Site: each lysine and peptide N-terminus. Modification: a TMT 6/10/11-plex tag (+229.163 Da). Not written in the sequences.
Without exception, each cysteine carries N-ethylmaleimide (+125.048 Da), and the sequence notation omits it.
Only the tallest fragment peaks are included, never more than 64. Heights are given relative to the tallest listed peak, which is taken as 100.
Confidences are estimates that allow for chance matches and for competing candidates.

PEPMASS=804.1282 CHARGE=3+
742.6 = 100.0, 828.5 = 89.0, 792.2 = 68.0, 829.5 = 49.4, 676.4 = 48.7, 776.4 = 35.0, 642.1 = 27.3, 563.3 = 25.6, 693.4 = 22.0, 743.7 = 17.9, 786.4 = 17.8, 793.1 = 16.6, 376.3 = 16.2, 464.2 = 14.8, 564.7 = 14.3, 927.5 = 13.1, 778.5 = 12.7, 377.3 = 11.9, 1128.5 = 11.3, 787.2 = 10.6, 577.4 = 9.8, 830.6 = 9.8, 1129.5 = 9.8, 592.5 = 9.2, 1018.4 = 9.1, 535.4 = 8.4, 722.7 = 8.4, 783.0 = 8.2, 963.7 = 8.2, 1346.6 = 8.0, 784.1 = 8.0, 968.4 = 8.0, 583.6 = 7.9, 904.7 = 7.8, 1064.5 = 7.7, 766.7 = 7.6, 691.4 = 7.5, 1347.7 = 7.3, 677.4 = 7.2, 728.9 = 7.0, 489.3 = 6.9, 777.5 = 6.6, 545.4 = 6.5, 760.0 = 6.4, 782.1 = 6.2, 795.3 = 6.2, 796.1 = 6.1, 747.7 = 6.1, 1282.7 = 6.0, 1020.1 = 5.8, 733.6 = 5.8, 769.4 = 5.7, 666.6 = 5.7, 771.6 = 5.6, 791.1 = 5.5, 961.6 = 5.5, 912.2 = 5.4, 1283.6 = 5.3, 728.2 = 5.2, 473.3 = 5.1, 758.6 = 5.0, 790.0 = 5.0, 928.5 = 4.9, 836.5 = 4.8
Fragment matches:
376.3: y(1) +K
489.3: y(2) +I
828.5: y(5) +PEL
927.5: y(6) +V
778.5: y(11)(2+)
968.4: b(6)
592.5: b(8)(2+) +NT
1346.6: b(9) +Y
742.6: b(10)(2+) +H
792.2: b(11)(2+) +V
961.6: b(14)(2+) +PEL
1018.4: b(15)(2+) +I
783.0: b(11)-18(2+)
829.5: y(5) 13C
928.5: y(6) 13C
1347.7: b(9) 13C
Best candidate: GICNLLNTYHVPELIK
Match confidence: firm
Alternative assignments: n/a
Mods: only the fixed ones
Error: +5.5 ppm
Bond coverage: 8 of 15
Protein match: Leucine-rich PPR motif-containing protein, mitochondrial (Lrpprc, Q6PB66)
Position in protein: 624-639
Organism: Mus musculus
Measured neutral mass: 2409.363 Da

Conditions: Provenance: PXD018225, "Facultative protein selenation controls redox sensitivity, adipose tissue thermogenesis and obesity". Organism: Mus musculus. Protein cleavage by trypsin. Peptides were fragmented with CID and the spectra were recorded on LTQ Orbitrap Velos. Low-resolution MS/MS; allow 0.5 m/z on fragment masses.